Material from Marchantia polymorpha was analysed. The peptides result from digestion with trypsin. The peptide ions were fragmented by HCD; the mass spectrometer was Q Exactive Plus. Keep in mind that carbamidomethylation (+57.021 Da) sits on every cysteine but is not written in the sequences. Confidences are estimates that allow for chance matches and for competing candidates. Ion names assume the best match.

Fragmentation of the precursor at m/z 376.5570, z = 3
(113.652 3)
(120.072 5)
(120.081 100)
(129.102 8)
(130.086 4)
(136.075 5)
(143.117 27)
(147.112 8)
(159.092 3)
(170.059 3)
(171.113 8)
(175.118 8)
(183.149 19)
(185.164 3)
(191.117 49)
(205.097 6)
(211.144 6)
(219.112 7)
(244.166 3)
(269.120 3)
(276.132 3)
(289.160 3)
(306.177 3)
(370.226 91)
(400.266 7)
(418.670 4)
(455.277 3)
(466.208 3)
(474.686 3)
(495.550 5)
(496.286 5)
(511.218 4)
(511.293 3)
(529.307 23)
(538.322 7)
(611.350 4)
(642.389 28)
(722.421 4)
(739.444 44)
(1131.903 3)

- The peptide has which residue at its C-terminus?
  Residue: lysine (K).

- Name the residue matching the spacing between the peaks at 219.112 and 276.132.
  That is a gap of 57.020, so it matches glycine (G) (residue mass 57.021).

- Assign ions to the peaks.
  120.08 imm. F; 370.23 y(6)(2+); 191.12 a(2); 739.44 y(6); 642.39 y(5); 143.12 internal GL-CO; 529.31 y(4); 183.15 internal LP-CO; 147.11 y(1); 171.11 internal GL; 129.10 y(1)-H2O; 219.11 b(2); 400.27 y(3); 211.14 internal LP; 205.10 internal FG; 496.29 internal PIER; 130.09 y(1)-NH3; 722.42 y(6)-NH3; 244.17 y(2); 276.13 b(3); 455.28 y(8)(2+); 511.29 y(4)-H2O

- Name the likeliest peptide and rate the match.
  AFGLPIERPK
ID confidence: 0.99
Not ruled out: nothing close

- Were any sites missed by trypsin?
  No site was missed.

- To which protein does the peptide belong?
  Citrate synthase (AXG93_4776s1100, A0A176VS79), residues 438 to 447; it is shared, with other genes numbering 1.

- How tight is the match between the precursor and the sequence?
  From the calculated m/z, 376.5572, an error of -0.6 ppm follows.